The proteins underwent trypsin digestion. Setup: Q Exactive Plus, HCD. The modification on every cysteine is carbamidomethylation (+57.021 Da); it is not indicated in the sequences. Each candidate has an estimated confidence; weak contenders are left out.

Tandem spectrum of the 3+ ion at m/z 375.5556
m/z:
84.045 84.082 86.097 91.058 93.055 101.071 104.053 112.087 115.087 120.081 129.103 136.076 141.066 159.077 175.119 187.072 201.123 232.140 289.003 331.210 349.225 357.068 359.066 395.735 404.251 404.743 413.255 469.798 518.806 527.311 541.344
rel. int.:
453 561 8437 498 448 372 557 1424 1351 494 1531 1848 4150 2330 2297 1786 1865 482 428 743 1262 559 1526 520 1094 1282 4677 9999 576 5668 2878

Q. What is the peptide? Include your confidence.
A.
1. ADLQRPLVGR	0.99

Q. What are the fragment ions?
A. 175.119 is y1, 232.140 is y2, 331.210 is y3, 541.344 is y5, 349.225 is y6(2+), 413.255 is y7(2+), 469.798 is y8(2+), 527.311 is y9(2+), 187.072 is b2, 404.743 is y7-NH3(2+), 159.077 is a2, 84.045 is immonium Q-NH3, 86.097 is immonium L/I, 101.071 is immonium Q, 112.087 is immonium R-NH3

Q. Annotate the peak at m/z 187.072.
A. m/z 187.072 represents b2, namely the first 2 residues (AD), charge 1+.

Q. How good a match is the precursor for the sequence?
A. The calculated value is m/z 375.5560, and the resulting error is -1.1 ppm.

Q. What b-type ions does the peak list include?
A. b2.